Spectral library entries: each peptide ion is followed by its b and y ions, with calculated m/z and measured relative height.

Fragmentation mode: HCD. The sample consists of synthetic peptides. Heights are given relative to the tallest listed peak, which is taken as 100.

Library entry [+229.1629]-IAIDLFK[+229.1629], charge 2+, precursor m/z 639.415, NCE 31
343.254 66 <b1>;
376.276 30 <y1>;
414.291 45 <b2>;
523.344 23 <y2>;
527.375 33 <b3>;
636.428 89 <y3>;
642.402 100 <b4>;
751.455 47 <y4>;
755.486 26 <b5>;
864.539 38 <y5>;
902.555 17 <b6>;
935.576 94 <y6>

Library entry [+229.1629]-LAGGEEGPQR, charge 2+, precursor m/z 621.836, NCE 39
175.119 50 <y1>;
303.178 2 <y2>;
343.254 59 <b1>;
400.230 7 <y3>;
414.291 30 <b2>;
457.252 100 <y4>;
471.313 10 <b3>;
528.334 14 <b4>;
586.294 30 <y5>;
657.377 48 <b5>;
715.337 2 <y6>;
772.358 5 <y7>;
786.419 49 <b6>;
829.380 23 <y8>;
843.441 41 <b7>;
900.417 45 <y9>;
1068.552 11 <b9>

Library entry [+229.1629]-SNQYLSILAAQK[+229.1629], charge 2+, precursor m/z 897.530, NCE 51
317.202 54 <b1>;
376.276 25 <y1>;
431.245 74 <b2>;
504.334 8 <y2>;
559.304 100 <b3>;
575.371 7 <y3>;
646.409 6 <y4>;
722.367 62 <b4>;
759.493 3 <y5>;
835.451 28 <b5>;
922.483 19 <b6>;
1035.567 3 <b7>

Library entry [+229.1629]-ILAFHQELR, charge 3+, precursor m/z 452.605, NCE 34
175.119 20 <y1>;
288.203 37 <y2>;
341.685 41 <y5++>;
343.254 24 <b1>;
406.255 9 <b5++>;
415.219 4 <y6++>;
417.246 23 <y3>;
450.738 2 <y7++>;
456.338 43 <b2>;
470.284 10 <b6++>;
507.280 4 <y8++>;
527.375 100 <b3>;
534.806 9 <b7++>;
545.304 76 <y4>;
674.444 52 <b4>;
682.363 24 <y5>;
811.503 3 <b5>;
829.432 4 <y6>;
900.469 3 <y7>;
1013.553 2 <y8>

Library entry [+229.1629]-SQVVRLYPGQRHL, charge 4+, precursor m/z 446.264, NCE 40
132.102 14 <y1>;
269.161 12 <y2>;
317.202 10 <b1>;
400.253 100 <b5++>;
425.262 13 <y3>;
445.261 34 <b2>;
456.795 19 <b6++>;
505.298 10 <b11+++>;
538.327 40 <b7++>;
544.329 21 <b3>;
553.320 13 <y4>;
610.342 33 <y5>;
615.364 14 <b9++>;
643.398 8 <b4>;
679.393 10 <b10++>;
707.395 19 <y6>

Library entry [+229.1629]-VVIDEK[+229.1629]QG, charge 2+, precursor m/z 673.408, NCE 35
329.239 100 <b1>;
428.307 54 <b2>;
541.391 35 <b3>;
561.356 34 <y3>;
571.863 32 <b6++>;
635.892 28 <b7++>;
656.418 92 <b4>;
690.398 75 <y4>;
785.461 32 <b5>;
805.425 45 <y5>;
918.509 57 <y6>;
1017.578 78 <y7>

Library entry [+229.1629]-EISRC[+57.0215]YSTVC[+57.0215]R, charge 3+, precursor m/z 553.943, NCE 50
175.119 90 <y1>;
268.136 2 <y4++>;
335.150 19 <y2>;
358.219 20 <b4++>;
359.213 100 <b1>;
434.218 15 <y3>;
438.234 9 <b5++>;
472.297 41 <b2>;
519.766 3 <b6++>;
535.266 13 <y4>;
559.329 24 <b3>;
563.282 5 <b7++>;
622.298 32 <y5>;
715.430 2 <b4>;
785.361 14 <y6>;
945.392 10 <y7>

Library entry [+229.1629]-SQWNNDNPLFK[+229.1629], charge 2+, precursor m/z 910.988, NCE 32
317.202 33 <b1>;
376.276 90 <y1>;
445.261 58 <b2>;
523.344 69 <y2>;
631.340 29 <b3>;
636.428 10 <y3>;
733.481 97 <y4>;
745.383 30 <b4>;
847.524 80 <y5>;
859.426 18 <b5>;
962.551 14 <y6>;
974.453 100 <b6>;
1076.594 15 <y7>;
1088.496 68 <b7>;
1185.549 9 <b8>;
1190.637 21 <y8>;
1298.633 22 <b9>;
1376.716 13 <y9>;
1445.701 15 <b10>;
1504.775 5 <y10>

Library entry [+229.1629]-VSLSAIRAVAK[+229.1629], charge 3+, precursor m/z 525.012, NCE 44
329.239 34 <b1>;
376.276 48 <y1>;
387.263 8 <y5++>;
416.271 28 <b2>;
443.805 2 <y6++>;
447.313 100 <y2>;
478.808 27 <b7++>;
514.327 6 <b8++>;
522.840 9 <y8++>;
529.355 27 <b3>;
546.381 42 <y3>;
563.861 6 <b9++>;
579.382 8 <y9++>;
599.379 13 <b10++>;
616.387 58 <b4>;
617.418 69 <y4>;
622.898 48 <y10++>;
687.424 80 <b5>;
773.519 4 <y5>;
800.508 17 <b6>;
1027.646 3 <b8>;
1044.673 3 <y8>;
1244.789 5 <y10>

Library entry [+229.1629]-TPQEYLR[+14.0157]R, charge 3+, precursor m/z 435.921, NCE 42
173.121 1 <y2++>;
175.119 59 <y1>;
229.664 3 <y3++>;
311.195 20 <y4++>;
331.218 100 <b1>;
345.236 2 <y2>;
375.716 2 <y5++>;
428.271 2 <b2>;
439.746 5 <y6++>;
458.320 2 <y3>;
488.272 35 <y7++>;
556.329 18 <b3>;
621.383 3 <y4>;
685.372 15 <b4>;
750.426 2 <y5>;
848.435 4 <b5>;
975.537 2 <y7>